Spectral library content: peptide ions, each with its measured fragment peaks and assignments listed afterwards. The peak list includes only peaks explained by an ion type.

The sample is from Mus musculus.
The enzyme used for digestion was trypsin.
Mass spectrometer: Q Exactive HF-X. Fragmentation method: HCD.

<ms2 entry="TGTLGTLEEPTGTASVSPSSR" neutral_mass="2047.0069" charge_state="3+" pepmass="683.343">
<mz>1398.676 1386.652 1258.615 1257.603 1240.604 1146.574 1128.564 1049.521 1031.515 948.474 930.464 902.447 891.455 884.435 790.405 773.403 755.396 719.368 632.336 626.357 573.792 564.786 533.268 513.268 446.236 429.209 412.220 373.211 355.198 349.184 329.182 260.124 242.113 223.622 215.139 187.144 175.119 171.113 159.076</mz>
<intensity>2 1 3 3 4 10 17 6 4 15 6 13 9 15 34 7 10 83 37 11 9 16 100 12 46 9 6 5 11 5 4 23 24 7 7 9 13 8 14</intensity>
<annotation>"b15-H2O" "y14-H2O" "b13" "y13-H2O" "b13-H2O" "y12" "y12-H2O" "y11" "y11-H2O" "y10" "y10-H2O" "b9" "y9" "b9-H2O" "y8" "b8" "b8-H2O" "y7" "y6" "b7-H2O" "y12(2+)" "y12-H2O(2+)" "y5" "b6-H2O" "y4" "y4-NH3" "b5-H2O" "b4" "b4-H2O" "y3" "GTLG internal" "b3" "b3-H2O" "y4(2+)" "TL internal" "TL-CO internal" "y1" "LG internal" "b2"</annotation>
</ms2>
Assignment confidence: secure, 99%

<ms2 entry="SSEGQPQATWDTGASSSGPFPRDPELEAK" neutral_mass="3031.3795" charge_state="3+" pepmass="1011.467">
<mz>1845.914 1744.857 1616.805 1365.140 1355.695 1272.591 1264.100 1160.056 1124.535 1074.002 980.967 923.453 785.342 714.304 699.307 686.372 584.284 489.194 471.183 460.278 398.205 361.135 343.124 315.130 304.113 297.155 297.118 286.103 226.119 218.150</mz>
<intensity>7 4 4 3 4 100 14 24 24 17 13 12 4 3 8 35 4 14 10 6 6 8 6 9 10 11 12 16 14 8</intensity>
<annotation>"y18" "y17" "y15" "y26(2+)" "y12" "y24(2+)" "y24-NH3(2+)" "y22(2+)" "y21(2+)" "y20(2+)" "y19(2+)" "y18(2+)" "b8" "b7" "PQATWD internal" "y6" "PQATW internal" "b5" "b5-H2O" "y4" "PQAT internal" "b4" "b4-H2O" "EGQ internal" "b3" "PQA internal" "EGQ-H2O internal" "b3-H2O" "QP internal" "y2"</annotation>
</ms2>
Assignment confidence: secure, 99%